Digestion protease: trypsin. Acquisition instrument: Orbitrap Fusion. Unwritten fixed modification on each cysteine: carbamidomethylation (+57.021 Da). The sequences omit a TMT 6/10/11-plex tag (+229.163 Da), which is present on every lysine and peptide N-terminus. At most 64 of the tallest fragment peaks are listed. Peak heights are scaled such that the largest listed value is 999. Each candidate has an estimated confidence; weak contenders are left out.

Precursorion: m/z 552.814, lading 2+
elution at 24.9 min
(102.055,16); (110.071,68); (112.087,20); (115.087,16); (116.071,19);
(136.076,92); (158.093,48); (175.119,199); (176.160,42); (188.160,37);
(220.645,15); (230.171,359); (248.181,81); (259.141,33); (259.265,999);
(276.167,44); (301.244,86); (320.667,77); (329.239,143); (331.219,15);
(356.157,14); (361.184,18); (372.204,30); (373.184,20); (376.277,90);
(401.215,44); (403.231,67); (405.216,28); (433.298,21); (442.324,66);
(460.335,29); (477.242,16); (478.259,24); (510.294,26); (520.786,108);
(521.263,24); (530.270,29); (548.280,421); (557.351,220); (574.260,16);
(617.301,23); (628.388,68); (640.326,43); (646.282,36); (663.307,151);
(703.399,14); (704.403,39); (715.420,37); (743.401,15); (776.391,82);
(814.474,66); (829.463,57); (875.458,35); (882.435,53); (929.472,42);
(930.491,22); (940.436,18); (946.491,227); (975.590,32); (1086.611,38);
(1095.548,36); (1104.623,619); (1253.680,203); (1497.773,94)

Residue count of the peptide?
8 amino acid residues.

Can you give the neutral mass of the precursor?
Computed: 1103.613 Da. Method: (m/z − 1.00728) × 2.

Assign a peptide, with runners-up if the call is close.
VIN(deam)ASNTR (0.99)

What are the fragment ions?
immonium R-NH3 at 112.087, y1-NH3 at 158.093, y1 at 175.119, whole tag at 230.171, y2-NH3 at 259.141, y2 at 276.167, a1 at 301.244, b1 at 329.239, y3-H2O at 372.204, y3-NH3 at 373.184, b2 at 442.324, y4 at 477.242, y5-H2O at 530.270, y5 at 548.280, b3 at 557.351, b4 at 628.388, y6-NH3 at 646.282, y6 at 663.307, b5 at 715.420, y7 at 776.391, b6 at 829.463, parent at 1104.623